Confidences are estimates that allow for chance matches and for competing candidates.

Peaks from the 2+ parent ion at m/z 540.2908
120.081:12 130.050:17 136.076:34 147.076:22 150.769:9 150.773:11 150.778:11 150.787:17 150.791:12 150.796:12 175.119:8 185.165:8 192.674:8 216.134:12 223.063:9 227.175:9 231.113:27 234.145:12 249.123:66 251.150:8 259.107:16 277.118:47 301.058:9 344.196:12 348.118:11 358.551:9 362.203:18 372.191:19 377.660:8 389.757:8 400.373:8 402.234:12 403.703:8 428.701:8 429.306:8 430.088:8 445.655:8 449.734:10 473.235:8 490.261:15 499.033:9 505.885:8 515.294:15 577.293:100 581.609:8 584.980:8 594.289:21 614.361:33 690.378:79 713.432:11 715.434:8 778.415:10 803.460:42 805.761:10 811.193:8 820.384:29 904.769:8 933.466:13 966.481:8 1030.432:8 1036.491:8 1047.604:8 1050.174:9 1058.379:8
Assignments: 577.293: y6, 690.378: y7, 249.123: a2, 277.118: b2, 803.460: y8, 372.191: b3-H2O, 362.203: y4, 259.107: b2-H2O, 490.261: y5, 933.466: b9, 234.145: y2, 344.196: y4-H2O, 120.081: imm(F), 402.234: y8++, 216.134: y2-H2O, 227.175: int. IL, 473.235: y5-NH3
Interpretation: EFILSQGASK
Confidence in the match: very strong
Not ruled out: none
PTMs: none
Chemical formula: C48H78N12O16
Calculated monoisotopic mass: 1078.5659 Da
Precursor mass error: +1.1 ppm
Intensity explained: 47%
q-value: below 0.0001
From protein: glutamate--tRNA ligase (CHLRE_11g467547v5, A8JF35)
Position in protein: 515-524
Taxon: Chlamydomonas reinhardtii
Neutral mass: 1078.567 Da

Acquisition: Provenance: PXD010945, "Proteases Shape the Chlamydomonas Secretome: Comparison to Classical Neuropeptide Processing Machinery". The sample material stems from Chlamydomonas reinhardtii. Sample conditions: material: soluble secretome of mating gametes; extract: SDS-PAGE gel slice, tryptic digest. Digestion was done with trypsin. Mass spectrometer: Orbitrap Fusion.